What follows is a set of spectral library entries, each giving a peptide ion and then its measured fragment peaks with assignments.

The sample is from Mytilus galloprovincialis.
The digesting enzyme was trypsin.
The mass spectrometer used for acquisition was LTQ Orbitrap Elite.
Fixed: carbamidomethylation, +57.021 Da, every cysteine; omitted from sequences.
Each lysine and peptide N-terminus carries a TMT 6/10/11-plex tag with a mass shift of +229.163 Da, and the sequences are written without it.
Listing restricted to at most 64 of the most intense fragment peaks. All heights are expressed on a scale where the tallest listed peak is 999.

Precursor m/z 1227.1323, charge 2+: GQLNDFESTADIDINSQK
120.081 43 imm. F
173.149 50
176.159 27
186.152 73
188.159 82
201.123 51
229.118 38
229.167 26
230.170 996 cleaved tag
251.247 826
253.241 999
255.248 632
255.261 684
257.255 629
259.196 95 a1
259.261 598
259.274 531
277.118 30
287.191 239 b1
288.118 29 int TAD
304.217 72
313.243 30
343.160 41 int LND
344.144 39 int DID
375.150 43 int STAD
376.275 264 y1
387.254 318 a2
415.250 561 b2
500.338 193 a3
504.332 135 y2
528.333 168 b3
545.358 34
573.351 33 y3-18
591.366 198 y3
614.376 52
642.377 136 b4
643.359 123
685.416 110
688.377 49 y4-17
705.407 239 y4
757.403 714 b5
759.390 29
818.491 211 y5
876.475 62 a6
877.463 30
904.474 83 b6
905.462 59
933.512 70 y6
1005.522 68 a7
1033.513 148 b7
1034.496 51
1046.601 70 y7
1120.546 94 b8
1203.560 29
1333.699 26
1389.617 30
1391.613 35
1407.655 130 b11
1537.505 36
1618.713 32
1635.758 178 b13
1669.835 38
1869.876 38
1870.145 27
Assignment confidence: very strong, 99%

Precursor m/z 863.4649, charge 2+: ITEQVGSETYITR
101.071 33 imm. Q
136.076 183 imm. Y
158.092 66 y1-17
173.149 39
175.119 321 y1
186.153 61
215.139 35
230.170 999 cleaved tag
231.097 72
237.123 46
251.247 370
253.242 325
253.254 329
255.248 311
255.261 355
257.254 347
259.140 115 y2-17
259.261 387
259.274 311
261.268 349
265.118 34
276.167 88 y2
300.118 40
315.259 364 a1
343.254 240 b1
357.141 43
359.156 107 int TEQ
375.149 40 int GSET
375.311 83
389.251 35 y3
444.301 112 b2
520.202 49
545.349 84 a3
552.313 44 y4
573.344 222 b3
590.370 49
653.360 134 y5
673.407 109 a4
701.403 354 b4
772.475 58 a5
800.472 103 b5
857.491 95 b6
869.432 33 y7
926.452 165 y8
944.526 67 b7
1025.523 84 y9
1045.565 38
1073.571 115 b8
1136.557 64 y10-17
1153.586 163 y10
1156.597 66 b9-18
1174.616 111 b9
1282.630 104 y11
1339.652 58
1383.676 302 y12
1496.760 44
1524.755 46
1525.770 50
1550.763 122
1553.791 69
1554.760 41
1567.791 94
1568.796 347
1570.801 294
Assignment confidence: very strong, 99%

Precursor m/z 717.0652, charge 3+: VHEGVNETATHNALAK
110.069 95
230.170 207 cleaved tag
239.114 33
251.248 95
253.254 258
257.255 139
257.267 109
259.262 111
261.268 151
301.244 37 a1
329.239 37 b1
376.276 82 y1
444.220 46
445.789 999
447.313 91 y2
466.297 36 b2
560.396 51 y3
595.342 35 b3
631.435 65 y4
652.363 44 b4
745.478 99 y5
751.432 47 b5
Assignment confidence: very strong, 99%